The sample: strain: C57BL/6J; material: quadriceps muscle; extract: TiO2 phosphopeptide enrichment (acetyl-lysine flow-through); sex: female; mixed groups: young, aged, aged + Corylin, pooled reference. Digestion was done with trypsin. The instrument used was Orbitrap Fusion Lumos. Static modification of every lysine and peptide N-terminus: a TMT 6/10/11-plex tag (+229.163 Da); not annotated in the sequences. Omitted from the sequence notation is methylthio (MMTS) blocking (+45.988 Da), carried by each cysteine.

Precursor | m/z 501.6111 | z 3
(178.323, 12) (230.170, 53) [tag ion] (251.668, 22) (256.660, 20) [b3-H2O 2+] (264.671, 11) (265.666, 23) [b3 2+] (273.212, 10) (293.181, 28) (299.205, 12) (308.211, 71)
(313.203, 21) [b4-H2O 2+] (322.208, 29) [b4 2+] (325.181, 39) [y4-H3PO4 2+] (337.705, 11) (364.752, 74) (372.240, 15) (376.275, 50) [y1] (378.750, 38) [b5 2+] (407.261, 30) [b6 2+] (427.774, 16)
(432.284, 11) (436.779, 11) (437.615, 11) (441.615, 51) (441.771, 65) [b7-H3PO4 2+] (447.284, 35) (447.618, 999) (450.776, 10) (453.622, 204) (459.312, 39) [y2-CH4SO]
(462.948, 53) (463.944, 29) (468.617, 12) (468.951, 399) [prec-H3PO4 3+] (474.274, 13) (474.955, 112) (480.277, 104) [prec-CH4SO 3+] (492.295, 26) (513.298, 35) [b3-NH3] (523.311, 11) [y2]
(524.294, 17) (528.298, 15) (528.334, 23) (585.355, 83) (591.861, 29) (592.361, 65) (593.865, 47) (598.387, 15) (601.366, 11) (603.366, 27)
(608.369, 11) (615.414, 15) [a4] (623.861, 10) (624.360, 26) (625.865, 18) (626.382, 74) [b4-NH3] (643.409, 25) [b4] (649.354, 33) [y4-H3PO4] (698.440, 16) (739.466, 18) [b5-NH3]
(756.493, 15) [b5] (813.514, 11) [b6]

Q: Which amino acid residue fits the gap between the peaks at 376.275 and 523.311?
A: The residue mass of methionine (M) with oxidation is 147.035, which matches the gap of 147.036.

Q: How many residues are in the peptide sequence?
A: 9 residues.

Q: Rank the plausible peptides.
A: RGSLLGS(+79.97)M(+15.99)K (firm)

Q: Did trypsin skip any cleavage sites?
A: 1 (after R1).